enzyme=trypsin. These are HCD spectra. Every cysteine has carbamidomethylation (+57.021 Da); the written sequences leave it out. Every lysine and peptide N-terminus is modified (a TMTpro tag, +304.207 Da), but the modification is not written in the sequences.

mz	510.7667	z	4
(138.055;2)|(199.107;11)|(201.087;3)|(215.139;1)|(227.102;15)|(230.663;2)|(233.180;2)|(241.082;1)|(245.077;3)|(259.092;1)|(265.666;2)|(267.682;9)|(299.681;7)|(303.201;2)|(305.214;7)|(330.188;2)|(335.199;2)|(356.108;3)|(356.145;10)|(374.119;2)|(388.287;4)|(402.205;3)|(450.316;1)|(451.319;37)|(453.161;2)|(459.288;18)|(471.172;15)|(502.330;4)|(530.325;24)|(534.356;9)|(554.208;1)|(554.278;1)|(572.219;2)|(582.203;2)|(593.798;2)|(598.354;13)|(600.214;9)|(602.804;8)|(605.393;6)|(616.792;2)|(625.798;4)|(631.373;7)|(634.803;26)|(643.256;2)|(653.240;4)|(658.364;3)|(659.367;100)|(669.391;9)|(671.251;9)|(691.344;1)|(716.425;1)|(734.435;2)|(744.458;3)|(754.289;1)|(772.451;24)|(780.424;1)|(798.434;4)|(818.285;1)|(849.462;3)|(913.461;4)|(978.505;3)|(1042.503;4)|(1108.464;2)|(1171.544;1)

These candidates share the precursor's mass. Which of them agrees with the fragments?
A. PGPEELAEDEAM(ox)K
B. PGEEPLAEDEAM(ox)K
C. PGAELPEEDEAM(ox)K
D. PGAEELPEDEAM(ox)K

Candidate C, PGAELPEEDEAM(ox)K.

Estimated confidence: 0.99
Annotated peaks:
m/z 199.107: internal PE-CO
m/z 201.087: internal AE
m/z 227.102: internal PE
m/z 241.082: internal EE-H2O
m/z 245.077: internal ED
m/z 259.092: internal EE
m/z 267.682: y(2)-CH4SO^2+
m/z 299.681: y(2)^2+
m/z 303.201: y(3)-CH4SO^2+
m/z 305.214: cleaved tag
m/z 335.199: y(3)^2+
m/z 356.108: internal EED-H2O
m/z 356.145: internal PEE
m/z 374.119: internal EED
m/z 451.319: y(1)
m/z 459.288: b(2)
m/z 471.172: internal PEED
m/z 502.330: a(3)
m/z 530.325: b(3)
m/z 534.356: y(2)-CH4SO
m/z 598.354: y(2)
m/z 600.214: internal PEEDE
m/z 602.804: y(8)-CH4SO^2+
m/z 605.393: y(3)-CH4SO
m/z 625.798: y(8)-H2O^2+
m/z 631.373: a(4)
m/z 634.803: y(8)^2+
m/z 659.367: b(4)
m/z 669.391: y(3)
m/z 671.251: internal PEEDEA
m/z 691.344: y(9)^2+
m/z 734.435: y(4)-CH4SO
m/z 744.458: a(5)
m/z 772.451: b(5)
m/z 780.424: y(4)-H2O
m/z 798.434: y(4)
m/z 849.462: y(5)-CH4SO
m/z 913.461: y(5)
m/z 978.505: y(6)-CH4SO
m/z 1042.503: y(6)
m/z 1171.544: y(7)